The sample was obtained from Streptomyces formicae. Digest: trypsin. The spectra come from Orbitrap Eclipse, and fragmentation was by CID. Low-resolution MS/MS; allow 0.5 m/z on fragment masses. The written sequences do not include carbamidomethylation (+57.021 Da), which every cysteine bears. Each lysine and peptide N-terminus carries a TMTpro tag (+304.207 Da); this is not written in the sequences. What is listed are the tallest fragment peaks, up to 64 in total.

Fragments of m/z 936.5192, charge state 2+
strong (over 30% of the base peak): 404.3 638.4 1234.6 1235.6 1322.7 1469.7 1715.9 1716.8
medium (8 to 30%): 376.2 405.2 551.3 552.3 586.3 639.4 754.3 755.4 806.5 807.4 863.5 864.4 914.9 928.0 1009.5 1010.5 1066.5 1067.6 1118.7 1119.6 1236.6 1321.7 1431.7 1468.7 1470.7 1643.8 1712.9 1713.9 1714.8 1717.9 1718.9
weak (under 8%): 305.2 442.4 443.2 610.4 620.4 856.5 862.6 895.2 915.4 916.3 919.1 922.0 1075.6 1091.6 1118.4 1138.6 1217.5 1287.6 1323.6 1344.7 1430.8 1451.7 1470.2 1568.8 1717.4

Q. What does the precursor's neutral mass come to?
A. 1871.024 Da = 2 × (m/z − 1.00728).

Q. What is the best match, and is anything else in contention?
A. VFSPAGPGTPAGSPLGR
Posterior probability: 99%

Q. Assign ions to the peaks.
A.
442.4,y4
586.3,y6
754.3,y8
1009.5,y11
1066.5,y12
1234.6,y14
1321.7,y15
1468.7,y16
404.3,b1
551.3,b2
638.4,b3
806.5,b5
863.5,b6
1118.7,b9
1430.8,b13
1119.6,y13-H2O
1217.5,y14-NH3
1451.7,y16-NH3
620.4,b3-H2O
376.2,a1
610.4,a3
405.2,b1 M+1
552.3,b2 M+1
755.4,y8 M+1